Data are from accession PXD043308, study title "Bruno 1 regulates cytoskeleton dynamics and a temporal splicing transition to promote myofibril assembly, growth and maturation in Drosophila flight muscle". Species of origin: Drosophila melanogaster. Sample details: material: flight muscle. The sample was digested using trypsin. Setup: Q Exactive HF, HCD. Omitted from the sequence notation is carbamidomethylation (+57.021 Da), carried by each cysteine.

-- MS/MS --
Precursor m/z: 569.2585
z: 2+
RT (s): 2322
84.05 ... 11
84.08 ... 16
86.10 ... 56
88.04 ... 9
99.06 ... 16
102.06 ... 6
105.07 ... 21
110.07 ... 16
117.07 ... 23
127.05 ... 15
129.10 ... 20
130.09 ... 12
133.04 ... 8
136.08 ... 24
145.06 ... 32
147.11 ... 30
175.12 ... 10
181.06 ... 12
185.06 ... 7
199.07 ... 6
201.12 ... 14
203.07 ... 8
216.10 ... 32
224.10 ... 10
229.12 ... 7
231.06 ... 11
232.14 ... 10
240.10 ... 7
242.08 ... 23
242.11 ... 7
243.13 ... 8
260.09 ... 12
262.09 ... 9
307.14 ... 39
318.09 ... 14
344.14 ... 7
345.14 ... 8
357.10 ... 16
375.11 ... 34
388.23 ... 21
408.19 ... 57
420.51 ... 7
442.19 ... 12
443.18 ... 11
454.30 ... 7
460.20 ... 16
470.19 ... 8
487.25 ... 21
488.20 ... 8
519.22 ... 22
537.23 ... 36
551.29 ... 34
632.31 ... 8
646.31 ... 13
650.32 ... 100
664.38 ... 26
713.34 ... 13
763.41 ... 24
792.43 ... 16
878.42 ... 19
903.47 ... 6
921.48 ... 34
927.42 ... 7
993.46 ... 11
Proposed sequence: GSDDILETCK [almost certain]
Modified residues: only the fixed ones | Monoisotopic mass: 1136.5020 Da | Matched intensity: 65% | Backbone bonds with an ion: 8 of 9 | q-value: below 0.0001 | Measured neutral mass: 1136.502 Da
Identified fragments: 84.05 = immonium E-18, 84.08 = immonium K-17, 86.10 = immonium L/I, 88.04 = immonium D, 102.06 = immonium E, 117.07 = a2, 127.05 = b2-18, 129.10 = y1-18, 130.09 = y1-17, 133.04 = immonium C(cam), 145.06 = b2, 147.11 = y1, 185.06 = internal SD-18, 201.12 = internal DI-28, 203.07 = internal SD, 229.12 = internal DI, 231.06 = internal DD, 242.08 = b3-18, 243.13 = internal LE, 260.09 = b3, 262.09 = internal TC, 307.14 = y2, 318.09 = internal SDD, 344.14 = internal DDI, 357.10 = b4-18, 375.11 = b4, 408.19 = y3, 460.20 = a5, 470.19 = b5-18, 488.20 = b5, 519.22 = y4-18, 537.23 = y4, 632.31 = y5-18, 650.32 = y5, 763.41 = y6, 878.42 = y7, 993.46 = y8
Further peaks fit a co-eluting peptide: SQEQLYGVGR [z=2] - 175.12 = y1, 216.10 = b2, 232.14 = y2, 345.14 = b3, 388.23 = y4, 551.29 = y5, 664.38 = y6, 792.43 = y7, 921.48 = y8